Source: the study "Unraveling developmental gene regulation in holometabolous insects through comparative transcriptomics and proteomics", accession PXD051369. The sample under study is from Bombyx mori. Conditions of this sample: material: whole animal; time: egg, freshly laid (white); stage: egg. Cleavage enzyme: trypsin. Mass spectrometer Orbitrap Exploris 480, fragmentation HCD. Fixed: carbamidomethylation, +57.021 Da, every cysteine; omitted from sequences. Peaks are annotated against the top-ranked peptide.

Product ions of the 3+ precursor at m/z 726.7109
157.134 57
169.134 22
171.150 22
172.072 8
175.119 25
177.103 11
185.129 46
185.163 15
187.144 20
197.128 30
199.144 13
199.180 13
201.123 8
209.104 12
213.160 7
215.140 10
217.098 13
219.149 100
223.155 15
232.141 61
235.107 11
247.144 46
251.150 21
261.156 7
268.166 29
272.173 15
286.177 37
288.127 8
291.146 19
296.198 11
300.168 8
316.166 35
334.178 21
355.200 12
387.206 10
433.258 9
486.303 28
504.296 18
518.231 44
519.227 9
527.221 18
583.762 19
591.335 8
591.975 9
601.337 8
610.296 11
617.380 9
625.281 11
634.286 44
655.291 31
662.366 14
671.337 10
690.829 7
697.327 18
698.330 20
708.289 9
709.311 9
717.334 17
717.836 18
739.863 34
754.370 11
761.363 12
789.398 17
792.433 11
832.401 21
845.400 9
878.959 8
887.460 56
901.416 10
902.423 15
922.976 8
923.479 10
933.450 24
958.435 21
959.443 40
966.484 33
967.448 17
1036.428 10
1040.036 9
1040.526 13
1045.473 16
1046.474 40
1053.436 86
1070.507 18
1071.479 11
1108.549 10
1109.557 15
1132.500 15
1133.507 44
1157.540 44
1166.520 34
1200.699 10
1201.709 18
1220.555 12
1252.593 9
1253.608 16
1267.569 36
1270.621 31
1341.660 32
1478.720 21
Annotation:
175.12,y(1)+ +R
272.17,y(2)+ +P
486.30,y(4)+ +IT
761.36,y(6)+ +CD
832.40,y(7)+ +A
933.45,y(8)+ +T
1070.51,y(9)+ +H
1157.54,y(10)+ +S
1270.62,y(11)+ +I
1341.66,y(12)+ +A
671.34,y(12)++
1478.72,y(13)+ +H
739.86,y(13)++
887.46,y(16)++ +PVV
922.98,y(17)++ +A
966.48,y(18)++ +S
1040.04,y(19)++ +F
247.14,b(2)+ +VF
334.18,b(3)+ +S
601.34,b(6)+ +APV
789.40,b(15)++
1253.61,y(11)-NH3+
316.17,b(3)-H2O+
387.21,b(4)-H2O+
219.15,a(2)+
268.17,internal APV
296.20,internal PVV
355.20,internal SAPV
433.26,internal PVVH
504.30,internal PVVHA
617.38,internal PVVHAI
923.48,y(17)++ M+1
Rank 1: VFSAPVVHAISHTACDITPR
How sure: 99%
Runners-up: n/a
Mods: only the fixed ones | Chemical formula: C96H152N28O28S | Error: +2.6 ppm | Share of listed intensity explained: 37%